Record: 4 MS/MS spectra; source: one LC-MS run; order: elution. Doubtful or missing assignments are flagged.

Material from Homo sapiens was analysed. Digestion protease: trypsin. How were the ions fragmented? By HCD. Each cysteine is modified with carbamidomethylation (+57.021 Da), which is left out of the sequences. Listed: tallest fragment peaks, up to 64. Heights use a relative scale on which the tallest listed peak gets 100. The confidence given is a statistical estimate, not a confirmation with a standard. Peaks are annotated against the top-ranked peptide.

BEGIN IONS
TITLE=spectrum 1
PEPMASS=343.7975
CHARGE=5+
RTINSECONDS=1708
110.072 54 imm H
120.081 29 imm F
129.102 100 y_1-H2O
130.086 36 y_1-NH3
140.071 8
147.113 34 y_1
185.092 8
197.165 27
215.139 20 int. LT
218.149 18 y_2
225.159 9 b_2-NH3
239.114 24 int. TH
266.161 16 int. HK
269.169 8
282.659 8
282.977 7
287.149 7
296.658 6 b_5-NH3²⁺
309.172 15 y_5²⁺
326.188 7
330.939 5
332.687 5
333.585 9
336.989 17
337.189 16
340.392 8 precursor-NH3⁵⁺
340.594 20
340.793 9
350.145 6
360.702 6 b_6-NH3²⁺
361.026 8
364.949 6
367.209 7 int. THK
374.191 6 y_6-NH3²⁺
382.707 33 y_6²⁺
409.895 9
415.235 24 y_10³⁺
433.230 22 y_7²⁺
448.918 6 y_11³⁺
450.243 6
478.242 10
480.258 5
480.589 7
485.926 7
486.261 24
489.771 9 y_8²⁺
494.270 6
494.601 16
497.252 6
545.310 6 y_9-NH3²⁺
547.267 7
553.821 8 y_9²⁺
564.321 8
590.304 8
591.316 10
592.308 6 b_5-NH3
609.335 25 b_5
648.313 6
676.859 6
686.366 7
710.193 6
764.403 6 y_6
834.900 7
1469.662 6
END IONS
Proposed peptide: KIETHKLTFRENAK (confident, 99%)
Residues the ladder does not order: K1-E3, R10-N12

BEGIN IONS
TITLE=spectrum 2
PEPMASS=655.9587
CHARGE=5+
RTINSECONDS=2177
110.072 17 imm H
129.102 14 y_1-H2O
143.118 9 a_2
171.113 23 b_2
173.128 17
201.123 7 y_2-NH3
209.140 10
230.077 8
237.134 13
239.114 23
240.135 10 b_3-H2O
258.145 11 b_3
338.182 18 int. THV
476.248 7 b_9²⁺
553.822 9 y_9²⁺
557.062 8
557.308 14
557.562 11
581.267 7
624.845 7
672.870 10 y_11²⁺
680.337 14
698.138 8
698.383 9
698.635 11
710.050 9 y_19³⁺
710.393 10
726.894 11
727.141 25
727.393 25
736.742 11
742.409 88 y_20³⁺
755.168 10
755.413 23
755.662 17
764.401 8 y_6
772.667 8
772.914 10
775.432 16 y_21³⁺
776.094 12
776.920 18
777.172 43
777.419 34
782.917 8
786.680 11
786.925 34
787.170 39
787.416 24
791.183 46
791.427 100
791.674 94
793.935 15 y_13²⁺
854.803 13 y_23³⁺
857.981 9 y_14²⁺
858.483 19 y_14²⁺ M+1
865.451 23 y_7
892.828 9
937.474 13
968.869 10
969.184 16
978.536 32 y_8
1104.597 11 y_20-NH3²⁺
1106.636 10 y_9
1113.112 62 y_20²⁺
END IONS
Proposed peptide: IGSLDNITHVPGGGNKKIETHKLTFRENAK selected as M+1 (fairly confident, 90%)
Residues the ladder does not order: I1-G2, L4-I7, T8-H9, G12-K16, I18-E19, T20-H21, F25-K30

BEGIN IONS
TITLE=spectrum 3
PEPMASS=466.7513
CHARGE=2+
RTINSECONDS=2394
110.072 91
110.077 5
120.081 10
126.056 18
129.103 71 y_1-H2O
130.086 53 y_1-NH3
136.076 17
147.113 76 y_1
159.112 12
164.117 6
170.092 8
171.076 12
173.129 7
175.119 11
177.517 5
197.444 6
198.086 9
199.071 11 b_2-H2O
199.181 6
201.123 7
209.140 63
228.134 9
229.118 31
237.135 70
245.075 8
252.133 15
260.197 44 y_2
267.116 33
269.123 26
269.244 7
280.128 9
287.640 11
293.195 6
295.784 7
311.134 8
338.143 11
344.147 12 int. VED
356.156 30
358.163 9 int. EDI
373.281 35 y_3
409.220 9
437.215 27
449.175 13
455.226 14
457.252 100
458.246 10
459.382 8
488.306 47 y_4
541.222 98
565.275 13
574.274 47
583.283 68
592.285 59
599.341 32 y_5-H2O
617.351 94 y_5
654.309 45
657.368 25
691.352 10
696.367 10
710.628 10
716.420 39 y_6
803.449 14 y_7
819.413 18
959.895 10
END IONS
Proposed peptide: Q[Deamidated]SVEDILK (tentative, 55%); else QSVEDILK selected as M+1 (tentative, 45%)

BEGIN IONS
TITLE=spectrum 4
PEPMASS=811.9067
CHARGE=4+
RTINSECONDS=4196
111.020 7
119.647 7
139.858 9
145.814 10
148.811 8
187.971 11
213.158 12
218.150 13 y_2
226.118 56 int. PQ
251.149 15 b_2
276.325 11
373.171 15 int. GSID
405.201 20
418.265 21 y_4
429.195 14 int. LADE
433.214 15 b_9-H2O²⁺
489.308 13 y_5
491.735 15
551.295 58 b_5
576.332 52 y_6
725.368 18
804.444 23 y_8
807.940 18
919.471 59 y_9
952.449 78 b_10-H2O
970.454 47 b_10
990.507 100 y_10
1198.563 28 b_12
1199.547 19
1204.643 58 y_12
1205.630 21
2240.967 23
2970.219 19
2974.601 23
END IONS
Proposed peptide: HLSNVSSTGSIDMVDSPQLATLADEVSASLAK selected as M+1 (fairly confident, 85%)
Residues the ladder does not order: H1-L2, S3-V5, S6-S10, I11-D12, M13-A20, T21-L22, E25-V26, S29-L30, A31-K32